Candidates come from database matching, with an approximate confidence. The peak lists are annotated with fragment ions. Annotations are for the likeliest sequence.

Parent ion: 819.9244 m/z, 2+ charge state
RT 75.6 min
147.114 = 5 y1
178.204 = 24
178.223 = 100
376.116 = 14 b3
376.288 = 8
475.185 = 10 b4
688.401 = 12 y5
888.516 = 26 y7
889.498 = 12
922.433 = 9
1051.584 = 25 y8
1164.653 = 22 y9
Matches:
  MDEVLYSIAEK(+114.04)VK 98%
Modifications: a diglycine remnant of ubiquitin on K11; Formula: C72H119N17O24S; Calculated monoisotopic mass: 1637.8335 Da; Protein match: Thioredoxin-like protein 4A (TXNL4A, P83876); Residues: 41-53; Protein's organism: Homo sapiens; Precursor neutral mass: 1637.834 Da

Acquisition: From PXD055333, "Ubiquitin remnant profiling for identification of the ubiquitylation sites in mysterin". The biological source of the sample is Homo sapiens. Conditions of this sample: strain: HEK293T; material: cells; genotype: mysterin wild type overexpression; extract: K-ε-GG ubiquitin remnant peptide enrichment. The proteins underwent trypsin digestion. MS2 spectra: HCD, acquired on Orbitrap Fusion Lumos.